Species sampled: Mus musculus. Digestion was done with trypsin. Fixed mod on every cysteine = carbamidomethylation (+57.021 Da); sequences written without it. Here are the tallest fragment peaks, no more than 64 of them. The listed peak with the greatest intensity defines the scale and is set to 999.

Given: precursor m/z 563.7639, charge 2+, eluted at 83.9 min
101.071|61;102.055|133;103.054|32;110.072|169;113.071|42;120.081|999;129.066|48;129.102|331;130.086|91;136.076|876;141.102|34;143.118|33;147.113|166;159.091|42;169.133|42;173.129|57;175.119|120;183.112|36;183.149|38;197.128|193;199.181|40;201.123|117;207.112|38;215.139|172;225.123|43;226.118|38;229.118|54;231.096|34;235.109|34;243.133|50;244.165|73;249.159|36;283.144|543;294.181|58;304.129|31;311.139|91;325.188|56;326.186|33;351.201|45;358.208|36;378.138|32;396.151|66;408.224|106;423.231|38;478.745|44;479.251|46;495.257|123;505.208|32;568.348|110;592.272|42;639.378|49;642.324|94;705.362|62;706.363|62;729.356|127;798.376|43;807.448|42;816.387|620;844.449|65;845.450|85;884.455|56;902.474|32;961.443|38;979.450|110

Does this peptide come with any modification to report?
Nope.

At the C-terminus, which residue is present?
K (lysine).

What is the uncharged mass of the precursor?
Take the m/z, subtract 1.00728, multiply what remains by 2, and you get 1125.513 Da.

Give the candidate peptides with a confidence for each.
* FYSSFSGGFK - 0.99

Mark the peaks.
| m/z | ion |
|---|---|
| 147.113 | y1 |
| 294.181 | y2 |
| 351.201 | y3 |
| 408.224 | y4 |
| 495.257 | y5 |
| 642.324 | y6 |
| 729.356 | y7 |
| 816.387 | y8 |
| 979.450 | y9 |
| 311.139 | b2 |
| 129.102 | y1-H2O |
| 130.086 | y1-NH3 |
| 798.376 | y8-H2O |
| 961.443 | y9-H2O |
| 283.144 | a2 |
| 207.112 | SF-CO internal |
| 235.109 | SF internal |
| 120.081 | imm(F) |
| 136.076 | imm(Y) |

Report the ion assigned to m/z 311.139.
m/z 311.139: b2, the first 2 residues (FY), charge 1+.

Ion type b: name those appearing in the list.
b2.

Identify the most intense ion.
m/z 120.081 is imm(F): the immonium ion of phenylalanine.

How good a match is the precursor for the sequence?
The m/z calculates to 563.7638, so the error is +0.1 ppm.